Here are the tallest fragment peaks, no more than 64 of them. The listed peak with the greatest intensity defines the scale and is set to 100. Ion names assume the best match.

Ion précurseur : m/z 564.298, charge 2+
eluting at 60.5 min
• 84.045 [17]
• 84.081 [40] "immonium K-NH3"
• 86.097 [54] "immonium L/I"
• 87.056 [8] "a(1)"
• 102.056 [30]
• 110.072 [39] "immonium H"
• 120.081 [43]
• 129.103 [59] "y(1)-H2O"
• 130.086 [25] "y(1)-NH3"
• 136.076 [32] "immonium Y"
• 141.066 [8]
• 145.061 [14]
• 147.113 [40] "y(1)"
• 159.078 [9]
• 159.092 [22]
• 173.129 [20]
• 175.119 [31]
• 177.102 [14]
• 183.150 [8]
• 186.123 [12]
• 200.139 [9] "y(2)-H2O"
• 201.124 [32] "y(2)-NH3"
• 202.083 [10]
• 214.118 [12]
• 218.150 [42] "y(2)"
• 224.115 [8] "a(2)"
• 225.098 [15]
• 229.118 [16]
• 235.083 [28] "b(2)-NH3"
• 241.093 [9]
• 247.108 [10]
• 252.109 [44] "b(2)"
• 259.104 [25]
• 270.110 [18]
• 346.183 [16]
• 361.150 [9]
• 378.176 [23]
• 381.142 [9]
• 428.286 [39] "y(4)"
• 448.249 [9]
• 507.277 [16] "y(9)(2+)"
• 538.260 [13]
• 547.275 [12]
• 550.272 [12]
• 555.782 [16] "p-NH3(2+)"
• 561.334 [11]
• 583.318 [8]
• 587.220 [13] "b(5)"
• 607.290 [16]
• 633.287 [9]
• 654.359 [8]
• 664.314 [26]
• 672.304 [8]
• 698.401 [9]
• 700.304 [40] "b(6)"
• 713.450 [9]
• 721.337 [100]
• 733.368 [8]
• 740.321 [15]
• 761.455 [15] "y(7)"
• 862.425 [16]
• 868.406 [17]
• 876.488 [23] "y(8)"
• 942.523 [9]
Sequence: NHDGYLPIAK
ID confidence: 99%
PTMs: none
Calculated monoisotopic mass: 1126.5771 Da
Explained intensity: 47%
Backbone bonds with an ion: 7 of 9

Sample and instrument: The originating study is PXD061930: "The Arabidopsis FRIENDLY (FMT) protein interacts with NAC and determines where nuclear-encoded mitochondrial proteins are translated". Sample organism: Arabidopsis thaliana. Experimental condition: material: seedlings; time: 8 days growth, 6 h biotin labelling; medium: liquid medium; extract: streptavidin-purified biotinylated proteins, on-bead trypsin digest. Enzyme: trypsin. Instrument used: Q Exactive Plus.